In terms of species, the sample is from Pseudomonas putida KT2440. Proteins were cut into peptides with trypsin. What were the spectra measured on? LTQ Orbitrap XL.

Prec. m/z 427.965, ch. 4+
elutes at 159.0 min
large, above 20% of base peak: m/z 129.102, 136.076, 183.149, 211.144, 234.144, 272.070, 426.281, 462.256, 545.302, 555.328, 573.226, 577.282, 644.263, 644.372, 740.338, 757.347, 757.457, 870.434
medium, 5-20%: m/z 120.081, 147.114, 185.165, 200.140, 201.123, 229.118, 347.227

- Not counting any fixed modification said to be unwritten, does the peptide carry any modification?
  None to report.

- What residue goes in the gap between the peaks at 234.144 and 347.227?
  They sit 113.083 apart, and that matches leucine or isoleucine (L/I) (residue mass 113.084).

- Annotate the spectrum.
  y1 +K	147.114
y2 +S	234.144
y3 +L	347.227
y4 +D	462.256
y5 +D	577.282
b5	573.226
b6 +A	644.263
b7 +L	757.347
b8 +I	870.434
y1-18	129.102
internal LS	201.123
internal DL	229.118
imm(Y)	136.076

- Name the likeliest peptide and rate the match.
  DRGEDALIVYDDLSK (0.99)

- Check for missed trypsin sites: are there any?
  Cleavage was missed after R2, for a total of 1.